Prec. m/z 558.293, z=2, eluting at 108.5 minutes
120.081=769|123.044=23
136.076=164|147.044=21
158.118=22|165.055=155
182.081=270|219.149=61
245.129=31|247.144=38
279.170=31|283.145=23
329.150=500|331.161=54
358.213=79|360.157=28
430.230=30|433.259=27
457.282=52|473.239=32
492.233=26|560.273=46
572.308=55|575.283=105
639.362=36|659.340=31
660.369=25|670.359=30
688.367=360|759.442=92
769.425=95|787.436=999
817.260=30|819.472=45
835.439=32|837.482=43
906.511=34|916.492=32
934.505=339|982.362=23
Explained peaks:
182.081	y1
329.150	y2
331.161	b3
575.283	b5
688.367	b6
787.436	b7
934.505	b8
670.359	b6-H2O
769.425	b7-H2O
916.492	b8-H2O
660.369	a6
759.442	a7
906.511	a8
219.149	int VF-CO
245.129	int PF
247.144	int VF
358.213	int PFL
360.157	int DPF
457.282	int PFLV
473.239	int DPFL
120.081	imm F
136.076	imm Y
What it could be:
1. KSDPFLVFY (strong, 95%)
Mods: none; Monoisotopic mass: 1114.5699 Da; Explained intensity: 86%; Bonds covered: 5 of 8; Order not fixed by the main ion series: K1-D3, P4-F5

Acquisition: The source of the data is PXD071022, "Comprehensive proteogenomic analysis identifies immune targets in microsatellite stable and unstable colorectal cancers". The material is from Homo sapiens. Sample conditions: material: primary tumor tissue (colon); clinical group: colorectal signet ring cell carcinoma; extract: HLA class I peptides (W6/32 immunoprecipitation). Take into account that no protease digestion was applied to these peptides. The mass spectrometer was Orbitrap Ascend.